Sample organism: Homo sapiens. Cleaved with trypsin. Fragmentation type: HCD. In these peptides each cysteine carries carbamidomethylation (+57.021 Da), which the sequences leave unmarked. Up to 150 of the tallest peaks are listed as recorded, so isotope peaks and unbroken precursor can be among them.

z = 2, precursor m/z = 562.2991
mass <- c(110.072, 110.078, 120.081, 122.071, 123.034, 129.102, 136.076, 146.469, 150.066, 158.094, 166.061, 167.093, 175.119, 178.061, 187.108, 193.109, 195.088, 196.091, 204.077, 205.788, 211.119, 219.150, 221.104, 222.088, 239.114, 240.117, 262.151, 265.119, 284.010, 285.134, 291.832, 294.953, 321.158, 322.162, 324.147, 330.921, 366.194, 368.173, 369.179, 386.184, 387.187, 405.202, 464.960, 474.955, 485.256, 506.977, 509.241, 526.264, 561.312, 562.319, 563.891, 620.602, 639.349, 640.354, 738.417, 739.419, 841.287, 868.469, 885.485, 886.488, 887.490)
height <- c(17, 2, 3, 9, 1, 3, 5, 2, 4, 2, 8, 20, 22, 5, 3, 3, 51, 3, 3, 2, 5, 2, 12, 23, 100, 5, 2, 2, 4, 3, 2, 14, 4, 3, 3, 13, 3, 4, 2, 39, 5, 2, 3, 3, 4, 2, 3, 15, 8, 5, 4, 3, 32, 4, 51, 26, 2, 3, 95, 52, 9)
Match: THFVISTYR, 0.99
Mods: none
Molecular formula: C52H78N14O14
Calculated mass: 1122.5822 Da
Cleavages seen: 5 of 8
Protein's organism: Homo sapiens
What each peak is: immonium H at 110.072, immonium F at 120.081, immonium Y at 136.076, y1-NH3 at 158.094, y1 at 175.119, a2 at 211.119, b2-H2O at 221.104, b2 at 239.114, b2 13C at 240.117, internal TY at 265.119, internal HF at 285.134, y2-NH3 at 321.158, b3-H2O at 368.173, b3 at 386.184, b3 13C at 387.187, b4 at 485.256, y4-NH3 at 509.241, y4 at 526.264, y5 at 639.349, y5 13C at 640.354, y6 at 738.417, y6 13C at 739.419, y7 at 885.485, y7 13C at 886.488, y7 13C2 at 887.490